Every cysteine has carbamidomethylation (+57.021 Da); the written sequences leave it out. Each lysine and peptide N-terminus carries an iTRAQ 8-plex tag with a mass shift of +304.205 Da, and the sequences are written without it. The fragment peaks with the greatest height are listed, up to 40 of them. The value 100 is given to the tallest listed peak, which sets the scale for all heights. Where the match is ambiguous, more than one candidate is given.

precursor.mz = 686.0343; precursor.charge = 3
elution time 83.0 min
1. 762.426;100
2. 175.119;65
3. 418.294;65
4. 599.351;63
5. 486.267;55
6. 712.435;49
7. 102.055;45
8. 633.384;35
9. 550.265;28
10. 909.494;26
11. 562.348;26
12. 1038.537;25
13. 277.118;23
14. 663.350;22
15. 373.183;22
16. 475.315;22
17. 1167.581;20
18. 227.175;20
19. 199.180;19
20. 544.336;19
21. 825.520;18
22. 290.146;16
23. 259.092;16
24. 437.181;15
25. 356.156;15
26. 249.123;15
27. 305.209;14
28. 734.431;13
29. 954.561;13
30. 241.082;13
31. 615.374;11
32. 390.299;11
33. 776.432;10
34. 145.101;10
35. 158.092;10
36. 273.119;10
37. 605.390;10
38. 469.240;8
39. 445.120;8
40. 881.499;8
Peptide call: IGSAEFEELLLLM(+15.99)DR (confident)
Mods: oxidation on M13; Error: -2.6 ppm; Intensity explained: 96%; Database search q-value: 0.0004; Protein: G protein-coupled receptor associated sorting protein 2 (Gprasp2, D4A542); Residues whose order the peaks leave open: none
Matched peaks: b_5+ 762.426 | y_1+ 175.119 | b_1+ 418.294 | y_5-CH4SO+ 599.351 | y_4-CH4SO+ 486.267 | y_6-CH4SO+ 712.435 | imm(E) 102.055 | b_4+ 633.384 | y_4+ 550.265 | b_6+ 909.494 | b_3+ 562.348 | b_7+ 1038.537 | EF internal 277.118 | y_5+ 663.350 | y_3-CH4SO+ 373.183 | b_2+ 475.315 | b_8+ 1167.581 | LL internal 227.175 | LL-CO internal 199.180 | b_3-H2O+ 544.336 | y_7-CH4SO+ 825.520 | y_2+ 290.146 | EE internal 259.092 | y_3+ 437.181 | EF-CO internal 249.123 | intact tag 305.209 | a_5+ 734.431 | y_8-CH4SO+ 954.561 | EE-H2O internal 241.082 | b_4-H2O+ 615.374 | a_1+ 390.299 | y_6+ 776.432 | y_1-NH3+ 158.092 | y_2-NH3+ 273.119 | a_4+ 605.390 | a_6+ 881.499

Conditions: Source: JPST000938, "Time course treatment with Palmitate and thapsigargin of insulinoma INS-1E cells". The origin of the sample is Rattus rattus. Recorded for this sample: material: INS-1E insulinoma cells; strain: INS-1E. Cleaved with trypsin. The peptide ions were fragmented by HCD; the mass spectrometer was LTQ Orbitrap Velos.